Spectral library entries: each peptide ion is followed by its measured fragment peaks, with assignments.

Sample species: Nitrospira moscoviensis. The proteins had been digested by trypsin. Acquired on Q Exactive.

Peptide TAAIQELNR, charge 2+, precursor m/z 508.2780
72.081 = 419
72.103 = 152
74.061 = 113 = a1
84.045 = 63 = imm E-H2O
84.081 = 216
86.097 = 999 = imm L/I
101.071 = 135 = imm Q
102.055 = 76 = imm E
120.081 = 44
129.102 = 273
130.086 = 93
136.075 = 44
145.097 = 178 = a2
147.112 = 115
150.054 = 56
157.133 = 83
159.075 = 50
173.091 = 268 = b2
173.128 = 71
175.118 = 169 = y1
187.143 = 125
197.128 = 67
201.123 = 70
215.139 = 54
218.149 = 128
226.118 = 42 = b3-H2O
244.127 = 130 = b3
264.660 = 48
329.178 = 45
471.267 = 150
476.230 = 70
531.286 = 45 = y4
556.306 = 72
575.301 = 56
659.343 = 132 = y5
671.375 = 84
676.349 = 148
772.420 = 77 = y6
800.416 = 76
843.455 = 74 = y7
Certainty: 99%

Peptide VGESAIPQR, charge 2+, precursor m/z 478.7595
70.066 = 253 = imm P
72.081 = 972 = imm V
72.467 = 55
74.060 = 154
84.045 = 106 = imm E-H2O
84.081 = 74
86.097 = 225 = imm L/I
102.055 = 141 = imm E
104.053 = 999
110.071 = 59
112.087 = 50 = imm R-NH3
120.080 = 84
129.102 = 161 = a2
136.075 = 122
147.112 = 61
157.096 = 183 = b2
174.057 = 197
175.118 = 369 = y1
187.071 = 70 = int(GE)
201.068 = 216
217.081 = 63 = int(ES)
219.079 = 185
237.122 = 128
247.073 = 362
274.102 = 56 = int(GES)
286.139 = 52 = b3
348.120 = 52
383.203 = 112 = y3-NH3
388.228 = 54
400.229 = 469 = y3
445.250 = 471
513.312 = 107 = y4
584.346 = 101 = y5
608.314 = 292
671.380 = 192 = y6
709.359 = 342
800.412 = 61
806.369 = 71
824.387 = 217
857.442 = 157 = y8
Certainty: 99%

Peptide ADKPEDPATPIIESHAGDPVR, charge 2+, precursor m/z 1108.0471
168.366 = 81
175.117 = 142 = y1
226.118 = 117
227.101 = 107 = int(PE)
301.152 = 82
342.129 = 318 = int(PED)
371.238 = 999 = y3
469.136 = 77
470.222 = 137 = int(DKPE)
492.568 = 80
614.319 = 94 = y6
656.284 = 258 = b6
838.406 = 138 = y8
925.422 = 140 = b9
967.462 = 129 = y9
1015.033 = 111 = y19^2+
1080.523 = 132 = y10
1190.587 = 127
1216.102 = 105
1290.675 = 548 = y12
1391.719 = 145 = y13
1559.799 = 664 = y15
1674.833 = 136 = y16
1900.930 = 112 = y18
Certainty: 99%

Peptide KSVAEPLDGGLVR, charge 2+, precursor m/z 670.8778
101.107 = 25 = a1
129.102 = 999
130.065 = 67
130.086 = 16
132.080 = 22
136.075 = 17
147.112 = 17
159.091 = 11
159.112 = 13
170.059 = 62
171.112 = 12
175.118 = 65 = y1
183.149 = 14
187.087 = 13
187.106 = 15
198.123 = 14 = b2-H2O
216.112 = 50
216.132 = 16 = b2
226.154 = 13
244.107 = 76
258.147 = 12
271.175 = 22
282.106 = 15
300.118 = 69
365.181 = 27
383.190 = 33 = int(PLDG)
411.190 = 12
428.211 = 72
469.263 = 12 = y9-H2O^2+
501.312 = 82 = y5
515.218 = 14
515.284 = 14 = b5
524.246 = 15
542.255 = 12
653.299 = 12
826.473 = 140 = y8
955.515 = 28 = y9
1026.548 = 39 = y10
1125.610 = 18 = y11
1212.646 = 31 = y12
Certainty: 99%

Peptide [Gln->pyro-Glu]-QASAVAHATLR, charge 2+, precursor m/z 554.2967
84.081 = 94
86.097 = 577 = imm L/I
110.071 = 479 = imm H
129.102 = 222
131.081 = 76
136.075 = 483
143.117 = 93
158.092 = 117 = y1-NH3
175.118 = 516 = y1
187.143 = 120
197.127 = 102
207.112 = 215
209.102 = 197 = int(AH)
237.122 = 79
254.148 = 173
270.107 = 345 = b3
271.175 = 117 = y2-NH3
282.144 = 143
288.201 = 75 = y2
295.138 = 229
299.175 = 454 = y5^2+
313.149 = 321 = a4
323.133 = 434 = b4-H2O
334.694 = 214 = y6^2+
341.144 = 670 = b4
384.228 = 137 = y7^2+
389.249 = 152 = y3
412.217 = 170 = a5
440.212 = 203 = b5
460.285 = 504 = y4
533.266 = 107
597.344 = 602 = y5
602.323 = 73
647.323 = 88
648.312 = 76 = b7
668.381 = 999 = y6
696.329 = 179
767.450 = 257 = y7
784.379 = 80
809.414 = 137
Certainty: 99%

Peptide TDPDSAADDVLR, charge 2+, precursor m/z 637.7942
102.056 = 121
109.087 = 129
117.588 = 145
171.076 = 254
175.119 = 445 = y1
185.092 = 377 = int(DP-CO)
189.086 = 302 = a2
209.042 = 164
213.086 = 999 = int(DP)
217.081 = 178 = b2
243.133 = 253
300.119 = 225 = int(PDS)
387.267 = 255 = y3
396.664 = 162
415.193 = 149
470.268 = 190
502.293 = 342 = y4
530.256 = 216
617.314 = 179 = y5
688.356 = 424 = y6
759.390 = 270 = y7
846.424 = 690 = y8
961.460 = 706 = y9
962.444 = 226
1069.372 = 151
1284.145 = 180
Certainty: 99%